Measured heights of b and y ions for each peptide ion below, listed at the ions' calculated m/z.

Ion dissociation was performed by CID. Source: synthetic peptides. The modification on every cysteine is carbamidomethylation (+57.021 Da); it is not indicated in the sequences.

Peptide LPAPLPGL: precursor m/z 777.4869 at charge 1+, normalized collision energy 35
211.144 1 b2
282.181 6 b3
286.176 98 y3
379.234 34 b4
399.260 5 y4
492.318 100 b5
496.313 71 y5
567.350 21 y6
589.371 4 b6
646.392 9 b7
664.403 22 y7

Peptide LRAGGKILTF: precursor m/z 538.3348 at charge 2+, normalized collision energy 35
166.086 9 y1
228.140 1 b5 2+
267.134 47 y2
270.192 14 b2
292.187 1 b6 2+
311.202 2 y5 2+
339.713 30 y6 2+
341.230 2 b3
348.729 15 b7 2+
368.224 9 y7 2+
380.218 5 y3
398.251 2 b4
405.271 50 b8 2+
455.795 80 b9 2+
481.793 5 y9 2+
493.302 3 y4
583.367 29 b6
621.397 1 y5
678.419 10 y6
696.452 57 b7
735.440 2 y7
806.477 11 y8
809.536 100 b8
910.583 1 b9
962.578 1 y9

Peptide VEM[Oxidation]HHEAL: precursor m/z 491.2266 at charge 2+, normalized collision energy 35
203.139 5 y2
229.118 8 b2
235.124 1 y4 2+
257.110 1 b4 2+
303.653 1 y5 2+
325.639 1 b5 2+
332.182 1 y3
376.154 6 b3
377.171 13 y6 2+
390.161 23 b6 2+
425.679 100 b7 2+
441.692 11 y7 2+
469.241 6 y4
513.213 2 b4
606.299 6 y5
650.271 7 b5
753.335 13 y6
779.314 8 b6
850.351 3 b7
882.377 2 y7

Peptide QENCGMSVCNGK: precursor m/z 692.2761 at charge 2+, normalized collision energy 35
204.134 3 y2
258.108 5 b2
318.177 11 y3
332.658 1 y6 2+
372.151 11 b3
398.178 1 y7 2+
478.208 75 y4
506.704 9 y9 2+
532.182 6 b4
563.726 18 y10 2+
577.276 30 y5
589.203 3 b5
628.247 13 y11 2+
664.308 100 y6
720.244 9 b6
795.349 14 y7
807.276 3 b7
852.370 35 y8
906.344 6 b8
1012.401 15 y9
1066.375 3 b9
1126.444 20 y10
1180.418 3 b10
1237.439 3 b11
1255.486 2 y11

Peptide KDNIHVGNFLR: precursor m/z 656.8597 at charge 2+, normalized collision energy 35
244.129 5 b2
288.203 4 y2
353.206 1 y6 2+
354.195 1 b6 2+
358.172 4 b3
421.735 19 y7 2+
435.271 6 y3
439.728 1 b8 2+
471.256 11 b4
478.277 3 y8 2+
513.262 2 b9 2+
535.299 31 y9 2+
549.314 7 y4
569.804 6 b10 2+
592.812 57 y10 2+
606.336 91 y5
608.315 30 b5
705.404 66 y6
707.383 35 b6
764.405 4 b7
842.463 100 y7
878.448 2 b8
955.547 14 y8
1025.516 3 b9
1069.590 17 y9
1138.600 13 b10
1184.617 10 y10

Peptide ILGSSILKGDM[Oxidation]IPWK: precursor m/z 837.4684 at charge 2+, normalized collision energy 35
284.197 21 b3
333.192 8 y2
371.229 2 b4
430.245 100 y3
435.276 1 b9 2+
458.261 9 b5
492.790 1 b10 2+
495.758 2 y8 2+
543.329 17 y4
552.299 4 y9 2+
566.308 2 b11 2+
571.345 14 b6
608.842 3 y10 2+
652.358 10 y11 2+
671.376 3 b13 2+
684.429 14 b7
690.364 45 y5
695.874 6 y12 2+
724.384 60 y13 2+
764.416 6 b14 2+
780.926 28 y14 2+
812.524 17 b8
862.413 90 y7
869.545 7 b9
984.572 47 b10
990.508 56 y8
1103.592 51 y9
1131.608 10 b11
1216.676 14 y10
1244.692 66 b12
1303.708 7 y11
1341.745 2 b13
1390.740 1 y12
1447.761 8 y13
1527.824 7 b14
1560.845 1 y14

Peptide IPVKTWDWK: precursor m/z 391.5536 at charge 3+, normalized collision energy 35
147.113 1 y1
167.100 1 y2 2+
211.144 2 b2
270.181 1 b5 2+
310.213 1 b3
333.192 29 y2
363.221 1 b6 2+
368.177 1 y5 2+
420.734 28 b7 2+
432.224 1 y6 2+
438.307 1 b4
448.219 1 y3
481.758 17 y7 2+
513.774 1 b8 2+
530.285 100 y8 2+
539.355 1 b5
634.298 1 y4
735.346 1 y5
840.461 1 b7
863.441 1 y6
962.509 1 y7